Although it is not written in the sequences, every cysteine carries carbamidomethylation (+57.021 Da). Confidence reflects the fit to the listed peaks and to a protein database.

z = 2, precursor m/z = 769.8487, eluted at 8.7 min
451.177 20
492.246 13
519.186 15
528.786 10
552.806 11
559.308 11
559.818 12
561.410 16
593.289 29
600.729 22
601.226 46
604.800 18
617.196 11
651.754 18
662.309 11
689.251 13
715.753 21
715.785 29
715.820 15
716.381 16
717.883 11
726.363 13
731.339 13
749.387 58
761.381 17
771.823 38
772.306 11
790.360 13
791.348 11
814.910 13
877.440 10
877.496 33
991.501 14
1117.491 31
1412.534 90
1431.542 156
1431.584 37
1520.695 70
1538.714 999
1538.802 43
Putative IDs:
  SGADDSEKGVTSTER, 90%
Calculated mass: 1537.6856 Da; Precursor mass error: -1.8 ppm; From protein: Phosphatidylinositol-3-phosphatase SAC1 (SAC1, Q7XZU3); Neutral mass: 1537.683 Da; Order not shown by the fragments: S1-A3, D5-E7, G9-V10, S12-R15
Interpreted peaks: 492.25 (y4); 593.29 (y5); 604.80 (y11^2); 662.31 (y12^2); 749.39 (y7); 772.31 (b8-H2O); 877.50 (y8); 1117.49 (b12-NH3); 1538.71 (precursor)

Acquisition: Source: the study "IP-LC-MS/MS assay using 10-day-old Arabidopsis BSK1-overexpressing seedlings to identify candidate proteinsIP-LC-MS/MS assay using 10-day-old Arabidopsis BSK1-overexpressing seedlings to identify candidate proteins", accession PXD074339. The sample comes from Arabidopsis thaliana. Conditions of this sample: material: seedlings; time: 10 days; extract: anti-GFP immunoprecipitation. Proteins were cut into peptides with trypsin. Setup: timsTOF Pro, CID.